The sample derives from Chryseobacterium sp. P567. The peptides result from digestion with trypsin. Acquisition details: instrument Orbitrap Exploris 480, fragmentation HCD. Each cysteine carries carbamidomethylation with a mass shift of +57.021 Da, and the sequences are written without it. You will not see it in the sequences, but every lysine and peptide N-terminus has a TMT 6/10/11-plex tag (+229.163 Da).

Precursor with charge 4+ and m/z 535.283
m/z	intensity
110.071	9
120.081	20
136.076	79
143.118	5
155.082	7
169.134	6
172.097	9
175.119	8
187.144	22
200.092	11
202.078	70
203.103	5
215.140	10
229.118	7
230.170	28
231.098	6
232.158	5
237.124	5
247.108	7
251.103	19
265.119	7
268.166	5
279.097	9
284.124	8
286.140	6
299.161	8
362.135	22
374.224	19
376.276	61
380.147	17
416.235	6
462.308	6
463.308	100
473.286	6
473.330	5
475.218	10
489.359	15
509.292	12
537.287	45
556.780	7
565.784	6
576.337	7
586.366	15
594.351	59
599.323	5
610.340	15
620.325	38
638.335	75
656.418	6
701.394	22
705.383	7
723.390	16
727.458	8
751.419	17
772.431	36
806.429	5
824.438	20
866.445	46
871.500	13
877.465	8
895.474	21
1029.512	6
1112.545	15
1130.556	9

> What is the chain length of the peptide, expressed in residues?
Its length is 15 residues.

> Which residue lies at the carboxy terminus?
K, lysine.

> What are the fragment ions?
376.276 -> y1 +K | 463.308 -> y2 +S | 232.158 -> y2++ | 594.351 -> y3 +M | 723.390 -> y4 +E | 824.438 -> y5 +T | 895.474 -> y6 +A | 374.224 -> b2 +GS | 537.287 -> b3 +Y | 638.335 -> b4 +T | 751.419 -> b5 +I | 866.445 -> b6 +D | 1029.512 -> b7 +Y | 1130.556 -> b8 +T | 576.337 -> y3-H2O | 705.383 -> y4-H2O | 806.429 -> y5-H2O | 877.465 -> y6-H2O | 620.325 -> b4-H2O | 1112.545 -> b8-H2O | 509.292 -> a3 | 610.340 -> a4 | 187.144 -> TI-CO internal | 203.103 -> TE-CO internal | 215.140 -> TI internal | 229.118 -> ID internal | 231.098 -> TE internal | 237.124 -> YT-CO internal | 247.108 -> YT-H2O internal | 251.103 -> SY internal | 265.119 -> YT internal | 279.097 -> DY internal | 362.135 -> DYT-H2O internal | 380.147 -> DYT internal | 136.076 -> immonium Y | 230.170 -> tag ion

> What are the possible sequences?
#1 GSYTIDYTIATEMSK: 99%

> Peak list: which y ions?
y1, y2, y3, y4, y5 and y6.

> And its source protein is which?
Isocitrate lyase (aceA, A0A411DK10, Chryseobacterium indologenes), residues 38 to 52.

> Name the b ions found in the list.
b2, b3, b4, b5, b6, b7 and b8.